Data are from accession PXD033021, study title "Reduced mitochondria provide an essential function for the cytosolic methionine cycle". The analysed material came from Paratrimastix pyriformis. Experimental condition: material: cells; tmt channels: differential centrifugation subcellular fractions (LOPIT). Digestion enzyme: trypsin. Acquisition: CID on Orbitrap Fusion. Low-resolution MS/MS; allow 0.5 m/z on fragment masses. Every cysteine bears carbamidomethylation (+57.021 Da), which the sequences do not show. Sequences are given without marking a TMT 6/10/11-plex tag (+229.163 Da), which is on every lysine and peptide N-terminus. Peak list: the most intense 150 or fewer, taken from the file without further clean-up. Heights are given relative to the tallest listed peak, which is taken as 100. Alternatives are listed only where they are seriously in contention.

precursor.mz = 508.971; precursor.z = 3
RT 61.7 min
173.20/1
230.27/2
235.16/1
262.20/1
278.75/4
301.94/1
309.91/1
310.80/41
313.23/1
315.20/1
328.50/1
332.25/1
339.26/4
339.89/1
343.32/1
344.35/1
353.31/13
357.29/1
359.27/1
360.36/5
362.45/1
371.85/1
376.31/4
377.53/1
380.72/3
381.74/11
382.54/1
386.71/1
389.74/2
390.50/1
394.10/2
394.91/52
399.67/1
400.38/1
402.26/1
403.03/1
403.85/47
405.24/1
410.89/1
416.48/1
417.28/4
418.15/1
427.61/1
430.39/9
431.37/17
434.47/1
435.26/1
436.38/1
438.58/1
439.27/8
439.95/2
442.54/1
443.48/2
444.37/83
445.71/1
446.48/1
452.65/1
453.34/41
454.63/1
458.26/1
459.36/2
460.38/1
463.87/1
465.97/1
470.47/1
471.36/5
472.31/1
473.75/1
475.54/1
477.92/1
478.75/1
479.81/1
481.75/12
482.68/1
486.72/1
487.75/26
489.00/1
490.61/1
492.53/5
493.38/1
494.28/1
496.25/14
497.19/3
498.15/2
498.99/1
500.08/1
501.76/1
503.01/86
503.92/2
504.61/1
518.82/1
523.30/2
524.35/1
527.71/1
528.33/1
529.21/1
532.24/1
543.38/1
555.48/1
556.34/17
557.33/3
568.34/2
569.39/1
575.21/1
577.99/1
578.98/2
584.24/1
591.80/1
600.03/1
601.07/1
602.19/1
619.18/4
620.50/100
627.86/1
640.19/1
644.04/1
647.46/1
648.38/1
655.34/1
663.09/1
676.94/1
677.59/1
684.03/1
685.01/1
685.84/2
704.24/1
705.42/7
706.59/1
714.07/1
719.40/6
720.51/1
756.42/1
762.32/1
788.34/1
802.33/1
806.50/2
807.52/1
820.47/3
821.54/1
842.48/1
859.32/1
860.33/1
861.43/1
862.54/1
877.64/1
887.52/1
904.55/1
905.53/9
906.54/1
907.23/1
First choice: LGAPHTVPM(+15.99)K
Match probability: 0.99
Could also be: none
PTMs: oxidation on M9; Molecular formula: C63[13C]8H119N15[15N]2O17S; Calculated monoisotopic mass: 1523.8900 Da; Backbone bonds with an ion: 7 of 9; Measured neutral mass: 1523.891 Da; Order taken from the database: L1-A3
Marked peaks: y1 (376.31), y2 (523.30), y3 (620.50), y3 2+ (310.80), y4 (719.40), y4 2+ (360.36), y5 (820.47), b3 (471.36), b4 (568.34), b5 (705.42), b5 2+ (353.31), b6 (806.50), b6 2+ (403.85), b7 (905.53), b7-H2O 2+ (444.37), y9 3+ or b6-H2O 2+ (394.91), b7 2+ or b3-H2O (453.34), precursor-H2O 3+ (503.01), b3 13C (472.31), y2 13C (524.35), b4 13C (569.39), b5 13C (706.59), y4 13C (720.51), b6 13C (807.52), y5 13C (821.54), b7 13C (906.54)